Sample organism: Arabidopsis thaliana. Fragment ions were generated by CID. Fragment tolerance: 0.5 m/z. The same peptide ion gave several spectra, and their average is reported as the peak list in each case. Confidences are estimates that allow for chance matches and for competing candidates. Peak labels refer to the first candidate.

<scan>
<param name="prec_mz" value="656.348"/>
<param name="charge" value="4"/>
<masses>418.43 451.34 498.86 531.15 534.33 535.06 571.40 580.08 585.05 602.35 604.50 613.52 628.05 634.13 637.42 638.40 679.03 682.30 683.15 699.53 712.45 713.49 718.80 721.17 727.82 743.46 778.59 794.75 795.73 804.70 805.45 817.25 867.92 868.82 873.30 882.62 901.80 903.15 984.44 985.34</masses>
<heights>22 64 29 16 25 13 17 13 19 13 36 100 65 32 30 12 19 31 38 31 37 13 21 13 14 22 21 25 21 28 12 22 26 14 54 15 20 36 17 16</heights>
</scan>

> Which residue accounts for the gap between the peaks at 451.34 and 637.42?
The peaks are 186.08 apart, matching tryptophan (W) with residue mass 186.08.

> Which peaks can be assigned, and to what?
m/z 451.34: y1 +K[iTRAQ8plex]
m/z 637.42: y2 +W
m/z 498.86: y5^2 +PVY
m/z 534.33: y6^2 +A
m/z 585.05: y7^2 +T
m/z 613.52: y8^2 +G
m/z 679.03: y9^2 +M
m/z 743.46: y10^2 +E
m/z 817.25: y11^2 +F
m/z 882.62: y12^2 +M
m/z 418.43: b1 +[iTRAQ8plex]-L
m/z 602.35: b3 +PS
m/z 634.13: b8^2
m/z 699.53: b9^2 +M
m/z 727.82: b10^2 +G
m/z 778.59: b11^2 +T
m/z 903.15: b14-18^2
m/z 638.40: y2+i

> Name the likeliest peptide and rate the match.
  [iTRAQ8plex]-LPSWAMFEMGTAPVYWK[iTRAQ8plex]	0.99

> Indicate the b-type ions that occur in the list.
b1, b3, b8, b9, b10 and b11.

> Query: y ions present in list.
y1, y2, y5, y6, y7, y8, y9, y10, y11 and y12.